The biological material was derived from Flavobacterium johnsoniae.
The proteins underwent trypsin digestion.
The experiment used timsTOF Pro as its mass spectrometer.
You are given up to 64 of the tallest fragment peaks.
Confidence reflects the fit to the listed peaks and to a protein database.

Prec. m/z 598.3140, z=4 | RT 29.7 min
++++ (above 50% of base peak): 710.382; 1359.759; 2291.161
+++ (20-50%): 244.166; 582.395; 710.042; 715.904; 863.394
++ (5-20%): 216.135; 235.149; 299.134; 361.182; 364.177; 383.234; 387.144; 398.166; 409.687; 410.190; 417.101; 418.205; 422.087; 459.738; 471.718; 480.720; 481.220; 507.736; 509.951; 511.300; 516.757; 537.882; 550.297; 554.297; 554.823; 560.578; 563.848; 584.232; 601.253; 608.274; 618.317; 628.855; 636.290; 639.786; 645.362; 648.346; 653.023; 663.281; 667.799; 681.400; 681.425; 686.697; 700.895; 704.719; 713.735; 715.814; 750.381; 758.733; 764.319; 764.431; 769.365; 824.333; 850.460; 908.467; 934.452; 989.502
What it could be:
#1 VYADKDGNPAAYSKDNVPLKPK, probable
Calculated monoisotopic mass: 2389.2278 Da; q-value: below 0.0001; From protein: Dipeptidyl-peptidase (SAMN05444388_103407, A0A1M5LBB3); Location: 226-247; Taxon: Flavobacterium johnsoniae; Observed mass: 2389.227 Da
Fragment assignments: 235.149 = a2, 244.166 = y2, 471.718 = b9-18(2+), 480.720 = b9(2+), 507.736 = b10-17(2+), 509.951 = y14(3+), 511.300 = y9-17(2+), 554.823 = y10-17(2+), 582.395 = y5, 667.799 = b13-18(2+), 710.042 = y20(3+), 710.382 = y20(3+) iso1, 715.904 = y13(2+), 764.431 = y14(2+), 863.394 = b8, 1359.759 = y12, 2291.161 = y21